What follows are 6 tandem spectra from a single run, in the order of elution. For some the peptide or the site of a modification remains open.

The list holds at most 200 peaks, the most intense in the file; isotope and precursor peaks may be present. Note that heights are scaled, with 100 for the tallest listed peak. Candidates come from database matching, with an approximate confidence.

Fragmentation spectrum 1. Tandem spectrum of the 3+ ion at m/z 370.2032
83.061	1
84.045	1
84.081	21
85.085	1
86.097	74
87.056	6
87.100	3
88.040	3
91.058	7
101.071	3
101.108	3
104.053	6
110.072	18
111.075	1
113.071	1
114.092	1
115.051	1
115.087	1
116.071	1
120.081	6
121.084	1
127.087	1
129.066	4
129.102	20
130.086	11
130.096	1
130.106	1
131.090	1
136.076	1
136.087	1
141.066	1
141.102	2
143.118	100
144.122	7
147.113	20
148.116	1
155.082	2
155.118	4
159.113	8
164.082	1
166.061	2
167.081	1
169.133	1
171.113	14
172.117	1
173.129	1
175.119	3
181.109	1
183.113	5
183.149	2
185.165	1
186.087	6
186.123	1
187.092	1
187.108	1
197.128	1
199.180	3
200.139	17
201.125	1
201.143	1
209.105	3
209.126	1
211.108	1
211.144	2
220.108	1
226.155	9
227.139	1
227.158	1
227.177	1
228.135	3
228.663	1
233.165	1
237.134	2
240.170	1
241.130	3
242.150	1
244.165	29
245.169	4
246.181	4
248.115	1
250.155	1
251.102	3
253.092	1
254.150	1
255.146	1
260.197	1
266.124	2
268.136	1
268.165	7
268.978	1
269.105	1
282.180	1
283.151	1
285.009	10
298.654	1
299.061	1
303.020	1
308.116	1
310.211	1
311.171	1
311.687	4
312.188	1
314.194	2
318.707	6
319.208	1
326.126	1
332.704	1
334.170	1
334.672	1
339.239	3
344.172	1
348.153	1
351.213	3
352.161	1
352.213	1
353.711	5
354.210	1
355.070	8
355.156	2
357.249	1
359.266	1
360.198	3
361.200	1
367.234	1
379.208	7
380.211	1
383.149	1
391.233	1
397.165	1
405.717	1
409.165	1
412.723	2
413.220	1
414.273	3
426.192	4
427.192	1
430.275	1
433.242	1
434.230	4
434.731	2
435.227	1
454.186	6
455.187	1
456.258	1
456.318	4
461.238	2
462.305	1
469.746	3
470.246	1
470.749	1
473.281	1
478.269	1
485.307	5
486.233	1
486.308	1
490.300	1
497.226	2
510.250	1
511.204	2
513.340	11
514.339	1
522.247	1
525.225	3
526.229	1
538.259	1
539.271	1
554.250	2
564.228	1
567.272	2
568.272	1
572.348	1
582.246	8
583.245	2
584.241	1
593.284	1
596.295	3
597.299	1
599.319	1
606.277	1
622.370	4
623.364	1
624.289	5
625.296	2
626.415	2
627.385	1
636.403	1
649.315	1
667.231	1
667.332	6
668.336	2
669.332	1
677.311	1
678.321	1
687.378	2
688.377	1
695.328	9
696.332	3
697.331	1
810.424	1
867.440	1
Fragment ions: 84.081 is imm. K-NH3; 85.085 is imm. K-NH3 isotope; 86.097 is imm. L/I; 87.056 is int GG-CO; 87.100 is imm. L/I isotope; 101.071 is int AG-CO; 101.108 is imm. K; 104.053 is imm. M; 110.072 is imm. H; 111.075 is imm. H isotope; 115.051 is int GG; 129.066 is int AG; 129.102 is y1-H2O; 130.086 is y1-NH3; 130.106 is y1-H2O isotope; 131.090 is y1-NH3 isotope; 143.118 is a2; 144.122 is a2 isotope; 147.113 is y1; 148.116 is y1 isotope; 171.113 is b2; 172.117 is b2 isotope; 181.109 is int HA-CO; 183.149 is int LP-CO; 186.087 is int AGG; 187.092 is int AGG isotope; 209.105 is int HA; 211.144 is int LP; 226.155 is y2-H2O; 227.139 is y2-NH3; 227.158 is y2-H2O isotope; 242.150 is b3; 244.165 is y2; 245.169 is y2 isotope; 266.124 is int HAG; 268.165 is int GLP; 269.105 is int MH; 311.687 is y6 2+; 312.188 is y6 2+ isotope; 326.126 is int GMH; 339.239 is y3-H2O; 357.249 is y3; 379.208 is int HAGL; 380.211 is int HAGL isotope; 383.149 is int GGMH; 397.165 is int GMHA; 405.717 is y8 2+; 414.273 is y4; 434.230 is y9 2+; 434.731 is y9 2+ isotope; 461.238 is y10-NH3 2+; 469.746 is y10 2+; 470.246 is y10 2+ isotope; 470.749 is y10 2+ 2nd isotope; 485.307 is y5; 486.308 is y5 isotope; 596.295 is a7; 597.299 is a7 isotope; 606.277 is b7-H2O; 622.370 is y6; 624.289 is b7; 625.296 is b7 isotope; 667.332 is a8; 668.336 is a8 isotope; 677.311 is b8-H2O; 678.321 is b8-H2O isotope; 695.328 is b8; 696.332 is b8 isotope; 697.331 is b8 2nd isotope; 810.424 is y8; 867.440 is y9
ID: GIAGGMHAGLPK
Assignment confidence: secure
Backbone bonds with an ion: 9 of 11; Organism: Glycine max; Order not fixed by the main ion series: G1-I2, G5-M6

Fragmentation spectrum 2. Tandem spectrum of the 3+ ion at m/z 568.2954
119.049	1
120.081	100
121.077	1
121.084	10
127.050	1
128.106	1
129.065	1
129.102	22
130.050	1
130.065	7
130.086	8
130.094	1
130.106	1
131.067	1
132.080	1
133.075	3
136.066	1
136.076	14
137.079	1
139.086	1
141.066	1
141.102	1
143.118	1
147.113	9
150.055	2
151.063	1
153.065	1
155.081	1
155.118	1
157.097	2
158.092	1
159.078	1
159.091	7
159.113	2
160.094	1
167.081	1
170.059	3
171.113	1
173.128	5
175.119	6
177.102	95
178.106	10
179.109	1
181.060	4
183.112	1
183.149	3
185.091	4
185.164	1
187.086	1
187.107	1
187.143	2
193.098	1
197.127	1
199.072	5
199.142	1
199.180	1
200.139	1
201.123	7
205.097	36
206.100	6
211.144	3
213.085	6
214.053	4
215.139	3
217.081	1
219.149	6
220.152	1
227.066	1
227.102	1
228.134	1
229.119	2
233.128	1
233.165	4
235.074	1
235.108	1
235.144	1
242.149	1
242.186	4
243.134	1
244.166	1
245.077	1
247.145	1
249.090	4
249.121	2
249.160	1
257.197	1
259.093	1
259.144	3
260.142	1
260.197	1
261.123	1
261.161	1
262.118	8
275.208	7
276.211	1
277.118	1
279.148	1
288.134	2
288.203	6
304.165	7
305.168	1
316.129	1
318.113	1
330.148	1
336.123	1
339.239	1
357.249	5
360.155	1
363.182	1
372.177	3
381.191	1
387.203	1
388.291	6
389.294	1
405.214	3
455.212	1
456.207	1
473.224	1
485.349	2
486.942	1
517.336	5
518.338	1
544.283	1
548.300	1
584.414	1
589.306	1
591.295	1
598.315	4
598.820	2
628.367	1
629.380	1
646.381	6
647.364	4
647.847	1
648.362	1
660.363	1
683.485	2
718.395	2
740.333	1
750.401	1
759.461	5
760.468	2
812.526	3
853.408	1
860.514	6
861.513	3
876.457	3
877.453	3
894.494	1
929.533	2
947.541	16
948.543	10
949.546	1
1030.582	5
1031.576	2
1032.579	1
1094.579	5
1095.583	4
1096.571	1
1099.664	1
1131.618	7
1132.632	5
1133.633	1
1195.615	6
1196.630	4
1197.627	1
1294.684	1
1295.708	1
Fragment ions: 120.081 is imm. F; 121.084 is imm. F isotope; 129.102 is y1-H2O; 130.086 is y1-NH3; 147.113 is y1; 173.128 is int VT-CO; 177.102 is a2; 178.106 is a2 isotope; 179.109 is a2 2nd isotope; 183.112 is int VT-H2O; 187.086 is b2-H2O; 187.143 is int TL-CO; 197.127 is int TL-H2O; 201.123 is int VT; 205.097 is b2; 206.100 is b2 isotope; 215.139 is int TL; 219.149 is int FV-CO; 220.152 is int FV-CO isotope; 235.074 is int M[Oxidation]S; 242.186 is int LK; 243.134 is int LE; 247.145 is int FV; 249.090 is int TM[Oxidation]; 257.197 is y2-H2O; 259.093 is int EE; 262.118 is b3; 275.208 is y2; 276.211 is y2 isotope; 304.165 is int GFV; 305.168 is int GFV isotope; 318.113 is int TM[Oxidation]S-H2O; 336.123 is int TM[Oxidation]S; 372.177 is int LEE; 388.291 is y3; 389.294 is y3 isotope; 405.214 is int GFVT; 473.224 is int TLEE; 517.336 is y4; 518.338 is y4 isotope; 589.306 is y10-H2O 2+; 591.295 is b6-H2O; 598.315 is y10 2+; 598.820 is y10 2+ isotope; 628.367 is y5-H2O; 646.381 is y5; 647.847 is y11 2+; 759.461 is y6; 760.468 is y6 isotope; 860.514 is y7; 861.513 is y7 isotope; 929.533 is y8-H2O; 947.541 is y8; 948.543 is y8 isotope; 949.546 is y8 2nd isotope; 1030.582 is y9-CH4SO; 1094.579 is y9; 1095.583 is y9 isotope; 1131.618 is y10-CH4SO; 1195.615 is y10; 1294.684 is y11
ID: GFGFVTM[Oxidation]STLEELKK
Assignment confidence: secure
Backbone bonds with an ion: 13 of 14; Order not fixed by the main ion series: G1-F2
Looks chimeric with: EDPDFTWEVVKPLK (3+, m/z 568.29): 245.077 is b2; 260.197 is y2; 357.249 is y3; 584.414 is y5; 683.485 is y6; 812.526 is y7

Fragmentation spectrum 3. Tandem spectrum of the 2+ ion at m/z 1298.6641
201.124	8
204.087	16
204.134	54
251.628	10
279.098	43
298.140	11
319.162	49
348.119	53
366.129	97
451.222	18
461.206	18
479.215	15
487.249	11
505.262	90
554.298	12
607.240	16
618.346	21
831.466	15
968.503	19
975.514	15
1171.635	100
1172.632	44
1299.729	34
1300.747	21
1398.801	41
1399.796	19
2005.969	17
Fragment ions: 201.124 is int SI; 204.134 is y2; 279.098 is b2; 319.162 is y3; 348.119 is b3-H2O; 366.129 is b3; 451.222 is a4; 461.206 is b4-H2O; 479.215 is b4; 487.249 is y5-H2O; 505.262 is y5; 554.298 is int PVGSNV; 618.346 is y6; 831.466 is y8; 975.514 is y10; 1171.635 is y12; 1172.632 is y12 isotope; 1398.801 is y14; 1399.796 is y14 isotope
ID: YDSILGTFDADVKPVGSNVISVDGK
Assignment confidence: probable
Backbone bonds with an ion: 11 of 24; Order not fixed by the main ion series: Y1-D2, L5-D11, V12-K13, P14-V15, G16-S17, N18-V19, S21-V22, G24-K25

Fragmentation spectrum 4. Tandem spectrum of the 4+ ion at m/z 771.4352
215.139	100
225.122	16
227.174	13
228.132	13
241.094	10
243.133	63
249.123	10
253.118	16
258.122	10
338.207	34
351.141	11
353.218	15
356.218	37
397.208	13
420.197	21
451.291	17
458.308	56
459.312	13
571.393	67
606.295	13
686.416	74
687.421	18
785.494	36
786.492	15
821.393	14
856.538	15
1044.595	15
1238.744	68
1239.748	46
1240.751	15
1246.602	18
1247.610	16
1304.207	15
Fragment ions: 215.139 is a2; 225.122 is b2-H2O; 227.174 is int II; 243.133 is b2; 338.207 is b3-H2O; 353.218 is int APIA; 356.218 is b3; 420.197 is int PNHA; 451.291 is b4-H2O; 458.308 is y4; 459.312 is y4 isotope; 571.393 is y5; 686.416 is y6; 687.421 is y6 isotope; 785.494 is y7; 786.492 is y7 isotope; 1238.744 is y12; 1239.748 is y12 isotope; 1240.751 is y12 2nd isotope; 1304.207 is b26-H2O 2+
ID: EIILSTNSGQIGVLPNHAPIATAVDIGILR
Assignment confidence: probable
Backbone bonds with an ion: 7 of 29; Organism: Glycine max; Order not fixed by the main ion series: E1-I2, L4-A18, P19-A23, G27-R30

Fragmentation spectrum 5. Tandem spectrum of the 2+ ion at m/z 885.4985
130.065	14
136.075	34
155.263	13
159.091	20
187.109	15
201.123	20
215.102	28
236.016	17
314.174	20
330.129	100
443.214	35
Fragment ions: 187.109 is a2; 201.123 is int IS; 215.102 is b2; 314.174 is int IEA; 330.129 is b3; 443.214 is b4
ID: DVDLVIEAVIENISLK
Assignment confidence: uncertain

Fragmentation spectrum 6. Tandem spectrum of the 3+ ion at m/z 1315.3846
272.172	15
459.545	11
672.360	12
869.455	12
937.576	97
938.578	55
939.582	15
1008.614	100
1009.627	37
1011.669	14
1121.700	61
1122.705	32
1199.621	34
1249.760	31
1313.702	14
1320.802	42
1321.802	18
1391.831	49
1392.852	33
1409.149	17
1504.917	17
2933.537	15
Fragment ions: 272.172 is y2; 672.360 is b6; 937.576 is y9; 938.578 is y9 isotope; 939.582 is y9 2nd isotope; 1008.614 is y10; 1121.700 is y11; 1122.705 is y11 isotope; 1199.621 is b11; 1249.760 is y12; 1320.802 is y13; 1321.802 is y13 isotope; 1391.831 is y14; 1504.917 is y15
ID: LLSDKDPSETIIGSDGPSLVQTWLAAQLAPLATLGLPR
Assignment confidence: probable
Backbone bonds with an ion: 10 of 37; Order not fixed by the main ion series: L1-D6, P7-I11, I12-W23, P30-L36, P37-R38

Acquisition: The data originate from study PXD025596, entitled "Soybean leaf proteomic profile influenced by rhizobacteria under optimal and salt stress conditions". Sampled organism(s): Glycine max. The sample: material: leaf; setting: growth chamber, vermiculite; time: 28 days after planting. The protein sample was treated with trypsin for digestion. Spectrometer: Q Exactive HF.